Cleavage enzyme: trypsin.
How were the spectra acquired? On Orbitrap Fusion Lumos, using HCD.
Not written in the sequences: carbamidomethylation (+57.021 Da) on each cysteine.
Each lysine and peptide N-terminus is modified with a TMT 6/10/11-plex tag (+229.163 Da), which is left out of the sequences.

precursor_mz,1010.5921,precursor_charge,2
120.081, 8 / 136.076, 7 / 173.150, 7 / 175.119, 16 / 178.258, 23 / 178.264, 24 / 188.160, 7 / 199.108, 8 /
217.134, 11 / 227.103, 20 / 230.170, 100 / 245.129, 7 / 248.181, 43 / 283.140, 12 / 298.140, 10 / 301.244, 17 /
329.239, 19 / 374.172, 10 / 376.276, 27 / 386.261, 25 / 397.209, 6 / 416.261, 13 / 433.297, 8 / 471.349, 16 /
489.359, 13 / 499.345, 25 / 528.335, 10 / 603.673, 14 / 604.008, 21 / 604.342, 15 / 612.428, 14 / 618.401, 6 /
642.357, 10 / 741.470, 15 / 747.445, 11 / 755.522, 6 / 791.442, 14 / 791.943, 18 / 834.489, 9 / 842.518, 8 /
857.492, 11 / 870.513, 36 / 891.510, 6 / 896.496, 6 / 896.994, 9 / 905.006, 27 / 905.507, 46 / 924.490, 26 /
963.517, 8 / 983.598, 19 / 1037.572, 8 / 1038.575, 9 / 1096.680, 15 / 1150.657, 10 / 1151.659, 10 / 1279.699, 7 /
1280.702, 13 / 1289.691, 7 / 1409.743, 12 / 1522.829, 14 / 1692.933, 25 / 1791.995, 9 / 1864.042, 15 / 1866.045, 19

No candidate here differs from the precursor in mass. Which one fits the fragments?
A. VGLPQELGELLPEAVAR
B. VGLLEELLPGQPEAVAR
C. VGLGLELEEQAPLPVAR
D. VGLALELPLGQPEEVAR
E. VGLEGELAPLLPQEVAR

B; VGLLEELLPGQPEAVAR. How many b and y ions does each candidate match? 6 for A, 15 for B, 4 for C, 4 for D and 4 for E.

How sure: secure, 99%
Annotated peaks: 175.119 y1, 230.170 intact tag, 283.140 internal-PGQ, 298.140 internal-PEA, 301.244 a1, 329.239 b1, 386.261 b2, 397.209 internal-PEAV, 416.261 y4, 471.349 a3, 499.345 b3, 612.428 b4, 642.357 y6, 741.470 b5, 842.518 a6, 870.513 b6, 924.490 y9, 983.598 b7, 1037.572 y10, 1038.575 y10 iso1, 1096.680 b8, 1150.657 y11, 1151.659 y11 iso1, 1279.699 y12